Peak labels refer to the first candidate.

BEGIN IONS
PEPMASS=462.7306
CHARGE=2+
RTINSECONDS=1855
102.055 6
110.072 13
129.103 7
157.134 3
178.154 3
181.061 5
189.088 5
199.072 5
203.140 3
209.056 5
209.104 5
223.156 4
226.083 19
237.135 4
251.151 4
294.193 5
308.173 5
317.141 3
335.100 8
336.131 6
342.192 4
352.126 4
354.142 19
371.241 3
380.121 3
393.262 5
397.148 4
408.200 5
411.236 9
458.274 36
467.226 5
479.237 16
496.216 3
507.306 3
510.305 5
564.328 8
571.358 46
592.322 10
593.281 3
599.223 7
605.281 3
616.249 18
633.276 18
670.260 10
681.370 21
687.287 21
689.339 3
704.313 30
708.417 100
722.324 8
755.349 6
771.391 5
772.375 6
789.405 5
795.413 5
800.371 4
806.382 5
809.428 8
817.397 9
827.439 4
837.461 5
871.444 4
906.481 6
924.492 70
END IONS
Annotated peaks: 203.140 (y2), 411.236 (y4), 510.305 (y5), 681.370 (y7), 795.413 (y8), 722.324 (b7), 226.083 (b2-H2O), 397.148 (b4-H2O), 496.216 (b5-H2O), 633.276 (b6-H2O), 317.141 (b6-H2O++), 704.313 (b7-H2O), 817.397 (b8-H2O), 102.055 (a1), 308.173 (int(VHA)), 408.200 (int(GNVH)), 110.072 (Imm-H)
Match: ENGNVHAIA
Probability: 0.99
Chemical formula: C38H61N13O14
Calculated mass: 923.4461 Da
Intensity explained: 24%
Bond coverage: 5 of 8
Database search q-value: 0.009
Taxon: Homo sapiens
Order not fixed by the main ion series: G3-N4, H6-A7, I8-A9
Probably co-isolated: SEHLSVRP, charge 2, m/z 462.75; its peaks: 354.142 (b3), 371.241 (y3), 458.274 (y4), 467.226 (b4), 571.358 (y5), 708.417 (y6), 809.428 (b7), 837.461 (y7)

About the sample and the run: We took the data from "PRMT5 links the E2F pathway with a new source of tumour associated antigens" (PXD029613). Organism(s): Homo sapiens. Conditions of this sample: strain: HCT116; material: colon cancer cells. Digestion enzyme: none used. Mass spectrometer: Orbitrap Fusion Lumos.